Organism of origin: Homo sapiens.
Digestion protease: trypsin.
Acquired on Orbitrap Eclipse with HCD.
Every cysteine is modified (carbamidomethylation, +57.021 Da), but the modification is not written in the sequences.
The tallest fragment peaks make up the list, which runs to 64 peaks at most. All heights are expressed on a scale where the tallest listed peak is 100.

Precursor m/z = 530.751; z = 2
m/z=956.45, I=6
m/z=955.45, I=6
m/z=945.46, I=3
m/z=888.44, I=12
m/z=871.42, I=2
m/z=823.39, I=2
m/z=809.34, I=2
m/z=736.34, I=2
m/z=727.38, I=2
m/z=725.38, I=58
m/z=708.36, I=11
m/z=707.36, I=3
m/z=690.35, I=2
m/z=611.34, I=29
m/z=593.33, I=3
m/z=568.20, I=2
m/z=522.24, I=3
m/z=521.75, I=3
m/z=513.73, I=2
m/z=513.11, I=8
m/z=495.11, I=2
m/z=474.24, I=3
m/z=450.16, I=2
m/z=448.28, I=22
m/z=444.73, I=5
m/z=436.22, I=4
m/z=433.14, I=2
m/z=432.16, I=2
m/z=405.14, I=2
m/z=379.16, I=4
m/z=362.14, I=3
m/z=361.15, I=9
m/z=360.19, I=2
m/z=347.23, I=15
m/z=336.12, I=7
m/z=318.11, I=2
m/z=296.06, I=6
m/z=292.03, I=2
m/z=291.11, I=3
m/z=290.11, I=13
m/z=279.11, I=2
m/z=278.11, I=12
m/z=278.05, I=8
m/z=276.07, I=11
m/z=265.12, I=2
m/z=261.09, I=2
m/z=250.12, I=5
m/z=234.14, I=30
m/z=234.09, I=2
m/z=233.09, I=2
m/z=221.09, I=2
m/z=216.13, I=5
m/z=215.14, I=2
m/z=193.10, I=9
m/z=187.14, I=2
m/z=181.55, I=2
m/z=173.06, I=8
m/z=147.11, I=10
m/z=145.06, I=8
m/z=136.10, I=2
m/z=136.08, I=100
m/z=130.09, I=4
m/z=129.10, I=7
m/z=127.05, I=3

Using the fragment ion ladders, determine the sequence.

The precursor is at m/z 530.751, its charge is 2+, and its neutral mass is 1059.487 Da.

Start at 19.018 (water plus a proton) and follow the y series from the C-terminus:
y1 147.11: +128.09 = K
y2 234.14: +87.03 = S
y3 347.23: +113.09 = L/I
y4 448.28: +101.05 = T
y5 611.34: +163.06 = Y
y6 725.38: +114.04 = N
y7 888.44: +163.06 = Y
y8 945.46: +57.02 = G
Beyond the last y ion, up to the whole peptide (MH+): 115.03 = D

We read the b series from the N-terminus, starting from a proton (1.007):
b2 173.06: +172.05 = a gap that may be D + G (this step gives no order)
b3 336.12: +163.06 = Y
b4 450.16: +114.04 = N

Spectrum assigned to DGYNYTLSK (calc. 1059.487 Da). The mass differences alone cannot distinguish L from I.

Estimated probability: 99%
Fragment matches:
* 129.10 = y1-H2O
* 130.09 = y1-NH3
* 136.08 = immonium Y
* 145.06 = a2
* 147.11 = y1
* 173.06 = b2
* 187.14 = internal-TL-CO
* 193.10 = internal-GY-CO
* 215.14 = internal-TL
* 216.13 = y2-H2O
* 221.09 = internal-GY
* 234.14 = y2
* 250.12 = internal-YN-CO
* 265.12 = internal-YT
* 278.11 = internal-YN
* 318.11 = b3-H2O
* 336.12 = b3
* 347.23 = y3
* 361.15 = internal-NYT-H2O
* 379.16 = internal-NYT
* 433.14 = b4-NH3
* 436.22 = y7-NH3++
* 444.73 = y7++
* 448.28 = y4
* 450.16 = b4
* 522.24 = precursor-NH3++
* 593.33 = y5-H2O
* 611.34 = y5
* 707.36 = y6-H2O
* 708.36 = y6-NH3
* 725.38 = y6
* 809.34 = b7-H2O
* 871.42 = y7-NH3
* 888.44 = y7
* 945.46 = y8